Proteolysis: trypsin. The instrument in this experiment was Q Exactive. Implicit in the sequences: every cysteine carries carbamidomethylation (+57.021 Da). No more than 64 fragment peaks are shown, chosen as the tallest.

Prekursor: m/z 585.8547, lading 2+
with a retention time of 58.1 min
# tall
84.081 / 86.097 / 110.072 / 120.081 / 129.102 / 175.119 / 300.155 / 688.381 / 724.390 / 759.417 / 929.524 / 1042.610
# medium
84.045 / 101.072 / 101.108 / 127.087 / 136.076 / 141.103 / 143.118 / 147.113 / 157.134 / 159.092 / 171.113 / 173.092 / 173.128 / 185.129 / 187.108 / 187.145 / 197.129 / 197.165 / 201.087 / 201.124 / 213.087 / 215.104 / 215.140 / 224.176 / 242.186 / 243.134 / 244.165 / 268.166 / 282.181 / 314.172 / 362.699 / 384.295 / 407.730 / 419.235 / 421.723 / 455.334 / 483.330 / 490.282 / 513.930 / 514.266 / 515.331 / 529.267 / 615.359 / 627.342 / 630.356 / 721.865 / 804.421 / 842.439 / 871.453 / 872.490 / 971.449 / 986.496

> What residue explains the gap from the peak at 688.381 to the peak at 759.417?
Observed difference: 71.036. Matching residue: alanine (A). Residue mass: 71.037.

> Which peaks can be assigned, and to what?
175.119 is y1; 688.381 is y6; 759.417 is y7; 929.524 is y9; 1042.610 is y10; 242.186 is b2; 483.330 is b5; 224.176 is b2-H2O; 282.181 is b3-NH3; 490.282 is b10-NH3^2+; 101.108 is a1; 455.334 is a5; 514.266 is PAITM internal; 84.081 is imm. K-NH3; 86.097 is imm. L/I

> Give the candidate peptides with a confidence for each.
KLGLAPAITMR
Reliability: 0.99

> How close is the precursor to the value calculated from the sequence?
m/z calculated: 585.8550. Resulting error: -0.5 ppm.

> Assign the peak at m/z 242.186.
m/z 242.186 represents b2, namely the first 2 residues (KL), charge 1+.

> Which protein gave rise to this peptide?
DNA topoisomerase 1 (topA, A0A9W6LSQ6, Methylocystis echinoides), residues 272 to 282; it is shared, with other genes numbering 1.